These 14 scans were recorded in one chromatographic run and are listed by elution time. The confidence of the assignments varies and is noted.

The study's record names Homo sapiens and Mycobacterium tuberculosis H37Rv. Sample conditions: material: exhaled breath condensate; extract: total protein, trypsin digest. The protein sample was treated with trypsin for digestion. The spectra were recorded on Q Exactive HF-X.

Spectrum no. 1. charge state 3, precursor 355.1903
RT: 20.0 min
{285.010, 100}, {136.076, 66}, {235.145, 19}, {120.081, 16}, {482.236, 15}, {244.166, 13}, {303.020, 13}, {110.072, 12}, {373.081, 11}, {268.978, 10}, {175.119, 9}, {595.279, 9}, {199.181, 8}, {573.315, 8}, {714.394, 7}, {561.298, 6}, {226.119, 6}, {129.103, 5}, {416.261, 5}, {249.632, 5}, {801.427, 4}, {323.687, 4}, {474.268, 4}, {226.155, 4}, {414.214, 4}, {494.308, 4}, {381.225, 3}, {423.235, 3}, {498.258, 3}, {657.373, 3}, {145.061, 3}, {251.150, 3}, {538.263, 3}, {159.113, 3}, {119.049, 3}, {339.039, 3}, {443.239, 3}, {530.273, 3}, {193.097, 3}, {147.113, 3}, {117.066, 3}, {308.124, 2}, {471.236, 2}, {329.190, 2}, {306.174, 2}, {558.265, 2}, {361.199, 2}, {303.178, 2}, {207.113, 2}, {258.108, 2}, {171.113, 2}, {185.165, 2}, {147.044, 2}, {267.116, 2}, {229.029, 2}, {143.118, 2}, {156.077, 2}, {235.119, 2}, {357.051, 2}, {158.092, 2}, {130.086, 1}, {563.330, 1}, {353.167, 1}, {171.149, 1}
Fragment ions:
- 110.072: immonium H
- 129.103: y1-H2O
- 130.086: y1-NH3
- 136.076: immonium Y
- 147.113: y1
- 226.155: y2-H2O
- 235.145: a2
- 244.166: y2
- 308.124: internal SGY
- 329.190: y5++
- 381.225: y3
- 414.214: internal YLH
- 471.236: internal GYLH
- 494.308: y4
- 657.373: y5
- 714.394: y6
- 801.427: y7
Hits:
#1 YVSGYLHPK (prob. 0.99)
Formula: C51H74N12O13
Neutral mass: 1062.549 Da
Order taken from the database: Y1-V2

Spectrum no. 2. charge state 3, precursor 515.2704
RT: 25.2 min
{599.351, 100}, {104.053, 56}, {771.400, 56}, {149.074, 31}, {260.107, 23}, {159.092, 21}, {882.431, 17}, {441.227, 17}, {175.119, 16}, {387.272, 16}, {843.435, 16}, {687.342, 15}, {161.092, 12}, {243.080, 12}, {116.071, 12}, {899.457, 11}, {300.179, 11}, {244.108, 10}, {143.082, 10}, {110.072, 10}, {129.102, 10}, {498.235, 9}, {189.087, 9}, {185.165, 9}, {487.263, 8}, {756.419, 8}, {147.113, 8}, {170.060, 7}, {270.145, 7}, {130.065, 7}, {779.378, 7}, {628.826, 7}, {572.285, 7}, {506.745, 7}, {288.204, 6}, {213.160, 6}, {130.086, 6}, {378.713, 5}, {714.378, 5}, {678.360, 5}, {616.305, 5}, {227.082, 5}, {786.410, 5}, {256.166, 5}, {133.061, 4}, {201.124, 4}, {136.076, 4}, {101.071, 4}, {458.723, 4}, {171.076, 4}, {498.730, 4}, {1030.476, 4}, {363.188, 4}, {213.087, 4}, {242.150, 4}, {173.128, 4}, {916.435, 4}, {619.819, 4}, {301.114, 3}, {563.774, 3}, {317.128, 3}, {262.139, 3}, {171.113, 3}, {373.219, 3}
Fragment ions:
- 110.072: immonium H
- 129.102: y1-H2O
- 130.086: y1-NH3
- 147.113: y1
- 161.092: a2
- 171.076: b2-H2O
- 189.087: b2
- 262.139: y2
- 270.145: b3-H2O
- 363.188: y3
- 458.723: y8++
- 563.774: y10-NH3++
- 572.285: y10++
- 619.819: y11-H2O++
- 628.826: y11++
- 678.360: y12++
- 779.378: y7
- 916.435: y8
- 1030.476: y9
Hits:
#1 STVILNHTDSITDK (prob. 0.99)
Formula: C65H110N18O25
Neutral mass: 1542.789 Da
Order taken from the database: S1-T2, T8-I11
Likely co-fragmented peptide: MQGDPDVLR, 2+, precursor 515.75. Ions: y1 175.119, b2 260.107, y2 288.204, b3 317.128, y3 387.272, y5 599.351, y6 714.378, y7 771.400, y8 899.457

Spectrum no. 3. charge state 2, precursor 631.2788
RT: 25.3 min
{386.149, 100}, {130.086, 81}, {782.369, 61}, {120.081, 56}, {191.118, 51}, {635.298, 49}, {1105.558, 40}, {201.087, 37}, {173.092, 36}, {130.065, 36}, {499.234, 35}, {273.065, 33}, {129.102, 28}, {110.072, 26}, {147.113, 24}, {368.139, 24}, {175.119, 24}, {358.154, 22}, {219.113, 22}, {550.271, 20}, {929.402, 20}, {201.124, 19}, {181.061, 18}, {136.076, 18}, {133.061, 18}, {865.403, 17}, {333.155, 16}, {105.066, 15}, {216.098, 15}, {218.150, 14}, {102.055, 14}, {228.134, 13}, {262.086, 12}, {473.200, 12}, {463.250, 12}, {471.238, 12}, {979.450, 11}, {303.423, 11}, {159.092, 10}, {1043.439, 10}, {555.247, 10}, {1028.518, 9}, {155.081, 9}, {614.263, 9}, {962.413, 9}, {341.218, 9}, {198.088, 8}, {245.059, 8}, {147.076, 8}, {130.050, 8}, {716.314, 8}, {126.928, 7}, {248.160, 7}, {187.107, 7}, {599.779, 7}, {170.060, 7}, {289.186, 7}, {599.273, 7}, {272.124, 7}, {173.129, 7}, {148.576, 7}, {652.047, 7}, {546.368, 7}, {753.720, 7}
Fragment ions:
- 120.081: immonium F
- 129.102: y1-H2O
- 130.086: y1-NH3
- 147.113: y1
- 191.118: a2
- 201.124: y2-NH3
- 218.150: y2
- 219.113: b2
- 289.186: y3
- 333.155: b3
- 463.250: y5
- 635.298: y7
- 782.369: y8
- 865.403: y9-CH4SO
- 929.402: y9
- 979.450: y10-CH4SO
- 1043.439: y10
Hits:
#1 AFNM[+15.9949]FGDSSAAK (prob. 0.99)
Formula: C54H80N14O19S
Neutral mass: 1260.543 Da
Order taken from the database: A1-F2, G6-D7

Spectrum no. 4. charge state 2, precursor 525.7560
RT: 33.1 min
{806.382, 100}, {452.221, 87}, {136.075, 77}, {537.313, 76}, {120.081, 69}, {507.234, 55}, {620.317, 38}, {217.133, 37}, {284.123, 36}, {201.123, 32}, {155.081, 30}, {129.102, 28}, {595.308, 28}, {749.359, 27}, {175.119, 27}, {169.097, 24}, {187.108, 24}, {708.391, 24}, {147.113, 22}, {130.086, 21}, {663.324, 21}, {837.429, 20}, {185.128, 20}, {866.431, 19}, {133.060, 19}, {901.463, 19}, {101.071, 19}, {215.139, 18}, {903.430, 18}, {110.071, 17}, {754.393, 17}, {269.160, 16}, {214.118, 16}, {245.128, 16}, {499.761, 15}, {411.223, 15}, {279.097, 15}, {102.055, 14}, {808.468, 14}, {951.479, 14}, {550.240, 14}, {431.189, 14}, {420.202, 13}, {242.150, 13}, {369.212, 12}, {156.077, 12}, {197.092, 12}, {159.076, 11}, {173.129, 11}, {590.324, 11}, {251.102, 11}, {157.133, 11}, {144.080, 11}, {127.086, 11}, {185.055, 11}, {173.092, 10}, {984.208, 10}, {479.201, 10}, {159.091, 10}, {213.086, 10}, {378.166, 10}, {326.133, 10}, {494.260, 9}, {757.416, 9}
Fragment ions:
- 102.055: immonium E
- 120.081: immonium F
- 175.119: y1
- 217.133: a2
- 245.128: b2
- 284.123: internal PGE
- 420.202: y4
- 431.189: b4
- 452.221: y9++
- 507.234: y5
- 620.317: y6
- 749.359: y7
- 806.382: y8
- 903.430: y9
Hits:
#1 FPGEISGGMR (prob. 0.99)
Formula: C45H71N13O14S
Neutral mass: 1049.497 Da
Order taken from the database: G7-M9

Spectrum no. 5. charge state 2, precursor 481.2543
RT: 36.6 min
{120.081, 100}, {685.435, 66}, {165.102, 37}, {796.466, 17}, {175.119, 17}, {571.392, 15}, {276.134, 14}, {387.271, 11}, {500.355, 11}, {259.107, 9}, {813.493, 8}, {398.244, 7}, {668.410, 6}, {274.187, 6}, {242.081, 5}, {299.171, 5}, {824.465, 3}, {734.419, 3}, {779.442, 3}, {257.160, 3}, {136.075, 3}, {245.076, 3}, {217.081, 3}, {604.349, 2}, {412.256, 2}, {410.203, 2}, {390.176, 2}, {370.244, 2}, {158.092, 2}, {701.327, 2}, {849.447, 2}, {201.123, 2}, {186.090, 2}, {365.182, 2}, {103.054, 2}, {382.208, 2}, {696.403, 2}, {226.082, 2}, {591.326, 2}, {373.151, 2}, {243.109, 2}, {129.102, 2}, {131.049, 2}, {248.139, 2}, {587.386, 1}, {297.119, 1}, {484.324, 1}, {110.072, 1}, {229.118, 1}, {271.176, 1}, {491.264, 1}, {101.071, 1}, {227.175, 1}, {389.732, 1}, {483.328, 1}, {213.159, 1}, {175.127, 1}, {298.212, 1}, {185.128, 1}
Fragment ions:
- 129.102: y1-H2O
- 201.123: y2-NH3
- 217.081: a2
- 245.076: b2
- 491.264: y5
- 604.349: y6
Hits:
#1 DEIIAAMAK (prob. 0.45)
Neutral mass: 960.494 Da
Likely co-fragmented peptide: FQNALLVR, 2+, precursor 480.78. Ions: y1 175.119, y2 274.187, b2 276.134, y3 387.271, b3 390.176, y4 500.355, y5 571.392, y6 685.435, y7 813.493

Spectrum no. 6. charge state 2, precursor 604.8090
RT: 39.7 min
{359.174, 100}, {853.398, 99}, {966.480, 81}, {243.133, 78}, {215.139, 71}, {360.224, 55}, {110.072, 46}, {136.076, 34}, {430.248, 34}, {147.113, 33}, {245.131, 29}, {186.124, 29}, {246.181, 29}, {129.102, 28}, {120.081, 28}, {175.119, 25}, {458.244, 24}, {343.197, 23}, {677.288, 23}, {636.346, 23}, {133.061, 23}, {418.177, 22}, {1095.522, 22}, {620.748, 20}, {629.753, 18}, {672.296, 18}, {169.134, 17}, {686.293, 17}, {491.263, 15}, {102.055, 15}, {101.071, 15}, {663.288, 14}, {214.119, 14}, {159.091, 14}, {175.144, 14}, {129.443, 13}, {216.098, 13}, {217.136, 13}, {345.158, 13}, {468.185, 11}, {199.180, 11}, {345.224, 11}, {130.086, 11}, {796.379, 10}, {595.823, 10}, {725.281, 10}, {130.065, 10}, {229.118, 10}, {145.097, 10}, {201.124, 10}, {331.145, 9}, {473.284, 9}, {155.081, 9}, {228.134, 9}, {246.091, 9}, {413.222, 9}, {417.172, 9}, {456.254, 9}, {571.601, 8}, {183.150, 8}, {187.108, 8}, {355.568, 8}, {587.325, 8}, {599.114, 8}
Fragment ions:
- 101.071: immonium Q
- 102.055: immonium E
- 136.076: immonium Y
- 175.119: y1
- 215.139: a2
- 243.133: b2
- 331.145: internal IGC[+57.0215]
- 345.224: y3
- 456.254: y4-NH3
- 473.284: y4
- 636.346: y5
- 796.379: y6
- 853.398: y7
- 966.480: y8
- 1095.522: y9
Hits:
#1 IEIGC[+57.0215]YQGLR (prob. 0.99)
Formula: C52H85N15O16S
Neutral mass: 1207.603 Da
Order taken from the database: G8-L9

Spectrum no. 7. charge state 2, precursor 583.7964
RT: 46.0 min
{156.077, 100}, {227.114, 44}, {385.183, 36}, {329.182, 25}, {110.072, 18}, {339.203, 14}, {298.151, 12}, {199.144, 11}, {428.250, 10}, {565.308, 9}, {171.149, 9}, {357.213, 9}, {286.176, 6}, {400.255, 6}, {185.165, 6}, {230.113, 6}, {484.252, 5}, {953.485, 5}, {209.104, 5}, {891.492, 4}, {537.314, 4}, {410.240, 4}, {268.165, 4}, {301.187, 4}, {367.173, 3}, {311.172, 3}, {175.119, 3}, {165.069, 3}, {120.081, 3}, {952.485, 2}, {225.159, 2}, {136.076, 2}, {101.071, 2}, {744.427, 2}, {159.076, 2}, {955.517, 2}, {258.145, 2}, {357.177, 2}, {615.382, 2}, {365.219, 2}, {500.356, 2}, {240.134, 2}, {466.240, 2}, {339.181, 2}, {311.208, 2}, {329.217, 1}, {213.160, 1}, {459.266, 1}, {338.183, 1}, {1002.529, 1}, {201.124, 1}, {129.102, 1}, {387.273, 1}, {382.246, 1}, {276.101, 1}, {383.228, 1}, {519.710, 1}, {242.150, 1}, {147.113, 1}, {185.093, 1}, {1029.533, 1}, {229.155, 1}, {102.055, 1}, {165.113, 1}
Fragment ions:
- 101.071: immonium Q
- 102.055: immonium E
- 120.081: immonium F
- 175.119: y1
- 276.101: b2
- 387.273: y3
- 500.356: y4
- 615.382: y5
- 744.427: y6
- 891.492: y7
- 1002.529: y8-NH3
Hits:
#1 M[+15.9949]QFEDILVR (prob. 0.90)
Formula: C51H83N13O16S
Neutral mass: 1165.578 Da
Order taken from the database: M1-Q2, L7-V8

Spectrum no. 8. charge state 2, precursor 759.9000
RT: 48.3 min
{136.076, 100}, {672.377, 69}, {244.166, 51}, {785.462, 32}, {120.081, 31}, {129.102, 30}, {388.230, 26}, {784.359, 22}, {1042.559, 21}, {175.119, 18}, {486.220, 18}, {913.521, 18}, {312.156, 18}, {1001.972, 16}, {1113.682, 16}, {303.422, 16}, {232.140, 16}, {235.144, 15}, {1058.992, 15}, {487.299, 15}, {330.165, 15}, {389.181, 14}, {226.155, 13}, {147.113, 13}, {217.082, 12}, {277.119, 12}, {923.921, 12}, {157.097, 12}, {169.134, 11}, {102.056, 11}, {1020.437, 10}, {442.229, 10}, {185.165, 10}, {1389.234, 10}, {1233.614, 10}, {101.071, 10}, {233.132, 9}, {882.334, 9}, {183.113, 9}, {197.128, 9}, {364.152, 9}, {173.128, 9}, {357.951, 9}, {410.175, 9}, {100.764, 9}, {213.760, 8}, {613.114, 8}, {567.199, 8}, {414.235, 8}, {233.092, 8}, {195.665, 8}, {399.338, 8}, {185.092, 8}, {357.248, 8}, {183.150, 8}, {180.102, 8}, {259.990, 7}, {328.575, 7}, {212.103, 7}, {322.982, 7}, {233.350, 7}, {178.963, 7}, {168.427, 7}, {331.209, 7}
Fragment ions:
- 101.071: immonium Q
- 102.056: immonium E
- 120.081: immonium F
- 173.128: a2
- 175.119: y1
- 183.113: b2-H2O
- 232.140: y2
- 312.156: b3-H2O
- 330.165: b3
- 331.209: y3
- 364.152: internal SEF
- 388.230: y4
- 487.299: y5
- 672.377: y7
- 785.462: y8
- 913.521: y9
- 1042.559: y10
Hits:
#1 LSEFEQLGQVGVGR (prob. 0.99)
Formula: C66H107N19O22
Neutral mass: 1517.785 Da
Order taken from the database: L1-E3, G8-Q9

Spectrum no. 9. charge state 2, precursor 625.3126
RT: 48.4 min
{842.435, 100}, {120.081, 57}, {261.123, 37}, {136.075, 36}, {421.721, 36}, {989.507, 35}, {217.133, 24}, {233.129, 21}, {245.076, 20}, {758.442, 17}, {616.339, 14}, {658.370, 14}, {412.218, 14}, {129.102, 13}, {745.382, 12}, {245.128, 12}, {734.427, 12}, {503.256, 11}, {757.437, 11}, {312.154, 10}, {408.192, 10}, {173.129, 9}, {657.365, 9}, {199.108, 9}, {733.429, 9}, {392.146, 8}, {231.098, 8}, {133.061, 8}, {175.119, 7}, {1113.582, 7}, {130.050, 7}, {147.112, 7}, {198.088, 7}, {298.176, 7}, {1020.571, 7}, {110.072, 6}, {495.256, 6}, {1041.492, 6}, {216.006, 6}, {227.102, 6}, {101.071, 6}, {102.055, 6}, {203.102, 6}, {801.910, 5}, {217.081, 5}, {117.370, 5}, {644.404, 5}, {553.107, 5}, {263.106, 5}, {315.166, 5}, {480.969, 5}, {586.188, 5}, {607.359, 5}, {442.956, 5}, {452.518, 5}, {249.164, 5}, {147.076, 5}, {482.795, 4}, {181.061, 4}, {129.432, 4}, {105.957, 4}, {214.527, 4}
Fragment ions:
- 102.055: immonium E
- 120.081: immonium F
- 136.075: immonium Y
- 175.119: y1
- 199.108: internal PE-CO
- 217.133: internal PF-CO
- 227.102: internal PE
- 233.129: a2
- 245.128: internal PF
- 261.123: b2
- 408.192: b3
- 421.721: y8++
- 495.256: y9++
- 503.256: y5
- 616.339: y6
- 745.382: y7
- 842.435: y8
- 989.507: y9
Hits:
#1 YPFPELGEAAR (prob. 0.99)
Formula: C58H84N14O17
Neutral mass: 1248.611 Da
Order taken from the database: Y1-P2, G7-A10

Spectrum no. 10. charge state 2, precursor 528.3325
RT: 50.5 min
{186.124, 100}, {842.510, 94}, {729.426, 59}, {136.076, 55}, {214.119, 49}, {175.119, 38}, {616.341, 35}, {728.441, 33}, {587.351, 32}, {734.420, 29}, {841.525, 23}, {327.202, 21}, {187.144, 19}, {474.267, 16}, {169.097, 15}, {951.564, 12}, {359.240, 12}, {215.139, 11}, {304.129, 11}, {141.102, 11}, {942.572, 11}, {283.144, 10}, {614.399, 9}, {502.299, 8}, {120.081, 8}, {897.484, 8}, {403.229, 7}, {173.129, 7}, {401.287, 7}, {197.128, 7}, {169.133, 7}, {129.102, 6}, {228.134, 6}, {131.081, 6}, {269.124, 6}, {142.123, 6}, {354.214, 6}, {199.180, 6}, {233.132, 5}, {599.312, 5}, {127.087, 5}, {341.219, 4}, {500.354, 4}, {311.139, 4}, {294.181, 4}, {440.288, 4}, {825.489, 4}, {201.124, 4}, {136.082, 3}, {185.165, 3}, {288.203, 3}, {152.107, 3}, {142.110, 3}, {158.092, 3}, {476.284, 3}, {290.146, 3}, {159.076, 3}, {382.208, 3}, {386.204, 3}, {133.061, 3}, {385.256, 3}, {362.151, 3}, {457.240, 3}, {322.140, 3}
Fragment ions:
- 158.092: y1-NH3
- 175.119: y1
- 187.144: a2
- 197.128: b2-H2O
- 215.139: b2
- 288.203: y2
- 401.287: y3
- 500.354: y4
- 614.399: y5
- 728.441: y6
- 841.525: y7
- 942.572: y8
Hits:
#1 LTINNVLLR (prob. 0.99)
Formula: C47H86N14O13
Neutral mass: 1054.650 Da
Order taken from the database: none
Likely co-fragmented peptide: GTYFIDLAR, 2+, precursor 528.28. Ions: b2 159.076, b3 322.140, y3 359.240, y4 474.267, y5 587.351, y6 734.420, y7 897.484

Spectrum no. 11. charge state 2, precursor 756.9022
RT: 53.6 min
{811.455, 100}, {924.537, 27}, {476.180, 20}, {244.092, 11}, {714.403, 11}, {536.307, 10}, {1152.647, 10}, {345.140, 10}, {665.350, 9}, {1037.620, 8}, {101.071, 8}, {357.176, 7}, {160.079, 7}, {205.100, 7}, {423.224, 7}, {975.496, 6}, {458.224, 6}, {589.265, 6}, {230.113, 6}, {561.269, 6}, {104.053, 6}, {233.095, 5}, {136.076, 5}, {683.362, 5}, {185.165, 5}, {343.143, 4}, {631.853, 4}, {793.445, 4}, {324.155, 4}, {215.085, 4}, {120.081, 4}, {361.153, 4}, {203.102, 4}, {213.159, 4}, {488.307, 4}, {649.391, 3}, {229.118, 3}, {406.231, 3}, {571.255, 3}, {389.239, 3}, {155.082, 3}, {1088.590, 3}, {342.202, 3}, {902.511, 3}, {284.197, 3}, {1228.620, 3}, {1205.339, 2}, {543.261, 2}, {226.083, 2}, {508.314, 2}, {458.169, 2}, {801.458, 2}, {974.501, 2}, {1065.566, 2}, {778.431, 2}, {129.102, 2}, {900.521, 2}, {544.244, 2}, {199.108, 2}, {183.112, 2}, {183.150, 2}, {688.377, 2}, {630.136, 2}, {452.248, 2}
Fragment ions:
- 101.071: immonium Q
- 104.053: immonium M
- 129.102: y1-H2O
- 185.165: internal VL-CO
- 205.100: a2
- 213.159: internal VL
- 215.085: b2-H2O
- 229.118: internal DI
- 230.113: internal TQ
- 233.095: b2
- 244.092: internal QD
- 324.155: internal PPE
- 342.202: internal DIL
- 343.143: b3-H2O
- 345.140: internal TQD
- 357.176: internal QDI
- 361.153: b3
- 389.239: y3
- 406.231: y7++
- 423.224: internal PPEV
- 458.169: b4-H2O
- 458.224: internal TQDI
- 476.180: b4
- 488.307: y4
- 536.307: internal PPEVL
- 561.269: a5
- 571.255: b5-H2O
- 589.265: b5
- 631.853: y11-H2O++
- 665.350: internal PPEVLE
- 714.403: y6
- 793.445: y7-H2O
- 811.455: y7
- 924.537: y8
- 1037.620: y9
- 1152.647: y10
Hits:
#1 MTQDILPPEVLEK (prob. 0.99)
Formula: C67H113N15O22S
Neutral mass: 1511.790 Da
Order taken from the database: M1-T2, P8-E9, L11-K13

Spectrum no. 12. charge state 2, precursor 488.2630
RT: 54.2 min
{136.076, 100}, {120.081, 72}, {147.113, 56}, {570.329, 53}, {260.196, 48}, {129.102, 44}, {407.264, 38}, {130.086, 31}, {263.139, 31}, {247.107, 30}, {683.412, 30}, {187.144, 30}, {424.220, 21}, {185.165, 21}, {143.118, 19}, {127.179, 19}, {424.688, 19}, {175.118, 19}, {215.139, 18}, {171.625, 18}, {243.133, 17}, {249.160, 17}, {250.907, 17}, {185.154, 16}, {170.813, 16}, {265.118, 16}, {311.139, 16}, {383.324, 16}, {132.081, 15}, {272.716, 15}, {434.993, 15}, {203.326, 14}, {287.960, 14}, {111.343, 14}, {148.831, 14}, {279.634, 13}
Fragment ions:
- 120.081: immonium F
- 129.102: y1-H2O
- 130.086: y1-NH3
- 136.076: immonium Y
- 147.113: y1
- 260.196: y2
- 265.118: a2
- 311.139: internal YF
- 407.264: y3
- 424.220: internal LYF
- 570.329: y4
- 683.412: y5
Hits:
#1 EYLYFLK (prob. 0.90)
Formula: C50H70N8O12
Neutral mass: 974.511 Da
Order taken from the database: E1-Y2

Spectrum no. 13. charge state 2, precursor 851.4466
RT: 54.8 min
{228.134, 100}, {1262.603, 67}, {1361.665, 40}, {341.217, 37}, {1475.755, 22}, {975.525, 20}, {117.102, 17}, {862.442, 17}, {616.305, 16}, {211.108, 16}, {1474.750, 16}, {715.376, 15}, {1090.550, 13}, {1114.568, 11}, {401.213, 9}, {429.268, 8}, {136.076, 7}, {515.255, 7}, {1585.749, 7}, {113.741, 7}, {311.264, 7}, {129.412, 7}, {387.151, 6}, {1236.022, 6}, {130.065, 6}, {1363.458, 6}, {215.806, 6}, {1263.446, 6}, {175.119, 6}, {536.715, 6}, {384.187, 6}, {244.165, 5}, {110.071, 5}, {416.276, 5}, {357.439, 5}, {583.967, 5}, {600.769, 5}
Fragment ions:
- 175.119: y1
- 211.108: b2-NH3
- 228.134: b2
- 341.217: b3
- 384.187: y3-NH3
- 387.151: internal VGDD
- 401.213: y3
- 515.255: y4
- 616.305: y5
- 715.376: y6
- 862.442: y7
- 975.525: y8
- 1090.550: y9
- 1262.603: y11
- 1361.665: y12
- 1474.750: y13
- 1475.755: y13 M+1
Hits:
#1 VQIVGDDIFVTNPER (prob. 0.99)
Formula: C75H120N20O25
Neutral mass: 1700.879 Da
Order taken from the database: V1-Q2, G5-D6, P13-E14

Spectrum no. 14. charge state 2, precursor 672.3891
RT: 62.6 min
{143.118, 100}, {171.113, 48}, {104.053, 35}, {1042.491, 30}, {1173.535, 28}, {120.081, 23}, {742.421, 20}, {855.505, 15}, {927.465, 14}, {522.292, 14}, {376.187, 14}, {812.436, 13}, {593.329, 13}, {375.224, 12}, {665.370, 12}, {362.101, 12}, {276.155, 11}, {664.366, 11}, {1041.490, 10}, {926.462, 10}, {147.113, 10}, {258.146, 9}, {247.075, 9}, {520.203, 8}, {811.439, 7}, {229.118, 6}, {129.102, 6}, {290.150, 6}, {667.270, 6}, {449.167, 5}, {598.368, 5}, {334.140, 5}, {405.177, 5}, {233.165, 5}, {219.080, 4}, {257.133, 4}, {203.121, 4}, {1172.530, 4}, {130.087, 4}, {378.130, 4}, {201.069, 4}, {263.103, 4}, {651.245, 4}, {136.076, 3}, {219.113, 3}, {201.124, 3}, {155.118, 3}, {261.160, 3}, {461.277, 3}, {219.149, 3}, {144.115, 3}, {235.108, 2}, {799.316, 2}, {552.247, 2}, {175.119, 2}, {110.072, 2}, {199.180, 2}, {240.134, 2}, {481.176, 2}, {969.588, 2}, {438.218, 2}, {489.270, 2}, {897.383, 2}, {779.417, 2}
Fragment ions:
- 120.081: immonium F
- 175.119: y1
- 201.124: a2
- 229.118: b2
- 376.187: b3
- 461.277: a4
- 489.270: b4
- 598.368: y6
- 742.421: y8
- 855.505: y9
Hits:
#1 IDFILGSPALAAR (prob. 0.90)
Formula: C62H102N16O17
Neutral mass: 1342.764 Da
Order taken from the database: I1-D2, G6-S7, P8-A12
Likely co-fragmented peptide: AVMDDFAAFVEK, 2+, precursor 671.82. Ions: y1 147.113, b2 171.113, y2 276.155, y3 375.224, y4 522.292, y5 593.329, y6 664.366, y7 811.439, y8 926.462, y9 1041.490, y10 1172.530